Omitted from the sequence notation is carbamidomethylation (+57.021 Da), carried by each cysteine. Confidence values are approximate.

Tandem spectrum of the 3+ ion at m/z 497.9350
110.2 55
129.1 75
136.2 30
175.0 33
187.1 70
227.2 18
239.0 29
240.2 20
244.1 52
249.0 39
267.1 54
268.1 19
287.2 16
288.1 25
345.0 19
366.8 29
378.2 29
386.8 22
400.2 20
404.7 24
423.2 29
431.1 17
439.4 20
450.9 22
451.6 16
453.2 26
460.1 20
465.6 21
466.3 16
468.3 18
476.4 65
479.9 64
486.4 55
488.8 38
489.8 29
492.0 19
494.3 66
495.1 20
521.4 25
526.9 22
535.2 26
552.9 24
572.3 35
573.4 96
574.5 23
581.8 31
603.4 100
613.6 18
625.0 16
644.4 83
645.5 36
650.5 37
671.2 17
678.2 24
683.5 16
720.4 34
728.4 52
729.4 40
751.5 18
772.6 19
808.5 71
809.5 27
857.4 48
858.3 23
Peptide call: HEGVAPEKASPTLR
Posterior probability: 0.99
PTMs: none
Calculated mass: 1490.7841 Da
Precursor neutral mass: 1490.783 Da
Order taken from the database: G3-V4, P6-E7, P11-T12
Annotated peaks:
110.2 55 immonium H
129.1 75 ?
136.2 30 ?
175.0 33 y1
187.1 70 ?
227.2 18 ?
239.0 29 ?
240.2 20 ?
244.1 52 ?
249.0 39 ?
267.1 54 b2
268.1 19 ?
287.2 16 y5²⁺ or b6-H2O²⁺
288.1 25 y2
345.0 19 ?
366.8 29 ?
378.2 29 ?
386.8 22 y7²⁺
400.2 20 ?
404.7 24 ?
423.2 29 b4
431.1 17 ?
439.4 20 ?
450.9 22 ?
451.6 16 y8²⁺ or b9-H2O²⁺
453.2 26 ?
460.1 20 ?
465.6 21 ?
466.3 16 ?
468.3 18 y4-H2O
476.4 65 ?
479.9 64 ?
486.4 55 y4
488.8 38 ?
489.8 29 ?
492.0 19 ?
494.3 66 b5
495.1 20 b5 13C
521.4 25 ?
526.9 22 ?
535.2 26 y10²⁺
552.9 24 ?
572.3 35 ?
573.4 96 y5
574.5 23 y5 13C
581.8 31 ?
603.4 100 ?
613.6 18 y12²⁺
625.0 16 ?
644.4 83 y6
645.5 36 y6 13C
650.5 37 ?
671.2 17 ?
678.2 24 y13²⁺
683.5 16 ?
720.4 34 b7
728.4 52 ?
729.4 40 ?
751.5 18 ?
772.6 19 y7
808.5 71 ?
809.5 27 ?
857.4 48 ?
858.3 23 ?

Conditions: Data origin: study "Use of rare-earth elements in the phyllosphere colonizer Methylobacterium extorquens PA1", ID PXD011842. The sample was obtained from Methylorubrum extorquens PA1. Conditions of this sample: strain: PA1; material: bacterial cells. Digestion of the proteins employed trypsin. Fragmentation by HCD; spectra measured on Orbitrap Fusion. Fragment tolerance: 0.5 m/z.